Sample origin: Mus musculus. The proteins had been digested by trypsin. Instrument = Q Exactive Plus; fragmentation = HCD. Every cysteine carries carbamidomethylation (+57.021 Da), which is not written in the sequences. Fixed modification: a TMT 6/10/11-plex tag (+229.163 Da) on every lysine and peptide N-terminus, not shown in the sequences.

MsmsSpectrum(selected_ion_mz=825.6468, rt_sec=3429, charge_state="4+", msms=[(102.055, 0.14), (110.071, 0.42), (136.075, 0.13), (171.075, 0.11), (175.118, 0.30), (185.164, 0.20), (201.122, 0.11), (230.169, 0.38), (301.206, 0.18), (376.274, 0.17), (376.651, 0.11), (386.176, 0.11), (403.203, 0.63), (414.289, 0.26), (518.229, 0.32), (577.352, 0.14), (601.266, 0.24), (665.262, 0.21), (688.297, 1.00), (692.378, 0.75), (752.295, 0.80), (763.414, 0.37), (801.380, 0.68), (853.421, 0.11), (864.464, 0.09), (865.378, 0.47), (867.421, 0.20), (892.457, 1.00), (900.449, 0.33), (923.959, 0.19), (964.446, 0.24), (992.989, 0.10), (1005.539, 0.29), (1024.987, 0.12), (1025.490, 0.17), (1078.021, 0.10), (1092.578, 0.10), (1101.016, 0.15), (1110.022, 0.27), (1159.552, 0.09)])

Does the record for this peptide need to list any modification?
Yes, the peptide has oxidation on M10 and oxidation on M23.

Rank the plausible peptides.
1. ALYDAELSQM[Oxidation]QTHISDTSVVLSM[Oxidation]DNNR - 99%

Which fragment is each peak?
102.055 imm. E
110.071 imm. H
136.075 imm. Y
175.118 y1
201.122 internal LS
230.169 tag ion
301.206 b1
376.651 y6++
386.176 y3-NH3
403.203 y3
414.289 b2
518.229 y4
577.352 b3
601.266 y5-CH4SO
665.262 y5
688.297 y6-CH4SO
692.378 b4
752.295 y6
763.414 b5
801.380 y7-CH4SO
864.464 a6
865.378 y7
867.421 b13++
892.457 b6
900.449 y8-CH4SO
923.959 b14++
964.446 y8
1005.539 b7
1024.987 b16++
1025.490 b16++ iso1
1092.578 b8
1110.022 b18-H2O++
1159.552 b19-H2O++

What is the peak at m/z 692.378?
You are looking at b4 at m/z 692.378, which corresponds to the first 4 residues (ALYD), charge 1+.

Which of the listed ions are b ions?
b1, b2, b3, b4, b5, b6, b7, b8, b13, b14 and b16.

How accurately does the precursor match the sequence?
The theoretical value, m/z 825.6485, yields a relative error of -2.0 ppm.

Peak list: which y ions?
y1, y3, y4, y5, y6, y7 and y8.